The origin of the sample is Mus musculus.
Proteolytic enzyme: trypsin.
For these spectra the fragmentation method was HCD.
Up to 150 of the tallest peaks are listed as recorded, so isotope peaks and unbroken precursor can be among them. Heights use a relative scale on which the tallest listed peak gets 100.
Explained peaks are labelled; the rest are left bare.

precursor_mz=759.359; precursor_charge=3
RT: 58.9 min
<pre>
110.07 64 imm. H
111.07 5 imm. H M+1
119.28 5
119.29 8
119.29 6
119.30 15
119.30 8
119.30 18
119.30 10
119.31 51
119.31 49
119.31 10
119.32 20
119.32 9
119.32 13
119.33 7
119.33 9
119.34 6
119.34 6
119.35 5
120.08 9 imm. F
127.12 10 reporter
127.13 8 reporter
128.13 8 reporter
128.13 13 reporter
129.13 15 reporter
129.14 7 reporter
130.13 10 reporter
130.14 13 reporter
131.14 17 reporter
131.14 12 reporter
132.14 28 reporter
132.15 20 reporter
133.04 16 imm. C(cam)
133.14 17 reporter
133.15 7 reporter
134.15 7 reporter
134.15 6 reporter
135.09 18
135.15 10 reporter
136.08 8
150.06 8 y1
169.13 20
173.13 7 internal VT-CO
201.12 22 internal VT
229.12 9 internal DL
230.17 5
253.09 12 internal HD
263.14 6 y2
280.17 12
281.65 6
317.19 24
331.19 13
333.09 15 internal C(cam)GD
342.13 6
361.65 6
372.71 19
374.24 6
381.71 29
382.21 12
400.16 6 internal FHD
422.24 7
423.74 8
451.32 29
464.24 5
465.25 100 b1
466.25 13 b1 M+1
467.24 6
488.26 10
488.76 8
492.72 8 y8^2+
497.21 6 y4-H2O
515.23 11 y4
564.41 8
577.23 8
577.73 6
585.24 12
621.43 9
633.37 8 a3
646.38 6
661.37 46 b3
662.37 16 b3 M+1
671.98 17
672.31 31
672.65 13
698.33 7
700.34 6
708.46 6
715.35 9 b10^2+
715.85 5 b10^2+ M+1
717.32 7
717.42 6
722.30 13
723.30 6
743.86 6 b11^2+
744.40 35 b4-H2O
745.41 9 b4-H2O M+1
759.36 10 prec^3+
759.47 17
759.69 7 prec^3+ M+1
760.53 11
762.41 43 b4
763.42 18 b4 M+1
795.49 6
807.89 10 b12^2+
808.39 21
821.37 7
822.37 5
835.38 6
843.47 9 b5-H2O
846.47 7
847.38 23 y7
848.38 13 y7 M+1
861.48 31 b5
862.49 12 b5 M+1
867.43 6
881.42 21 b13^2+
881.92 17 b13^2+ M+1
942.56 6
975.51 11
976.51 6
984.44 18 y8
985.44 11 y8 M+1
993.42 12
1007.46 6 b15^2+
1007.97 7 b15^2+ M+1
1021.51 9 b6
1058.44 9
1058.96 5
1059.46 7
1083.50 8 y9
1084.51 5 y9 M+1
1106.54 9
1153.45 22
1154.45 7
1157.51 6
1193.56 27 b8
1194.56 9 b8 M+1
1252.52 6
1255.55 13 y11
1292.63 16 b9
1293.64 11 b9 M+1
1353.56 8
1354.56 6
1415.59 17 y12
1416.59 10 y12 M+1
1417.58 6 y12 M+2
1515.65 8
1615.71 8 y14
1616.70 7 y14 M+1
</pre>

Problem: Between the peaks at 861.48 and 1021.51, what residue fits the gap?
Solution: Difference 160.03, in line with cysteine (C) with carbamidomethylation (residue mass 160.03).

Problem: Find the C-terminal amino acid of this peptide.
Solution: Methionine, written M.

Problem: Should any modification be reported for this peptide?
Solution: Modified: yes (a TMTpro tag on the N-terminus, carbamidomethylation on C1 and carbamidomethylation on C6).

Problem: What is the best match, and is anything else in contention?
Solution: (tmtpro)-C(cam)PVTVC(cam)GDVHGQFHDLM
Match probability: 0.99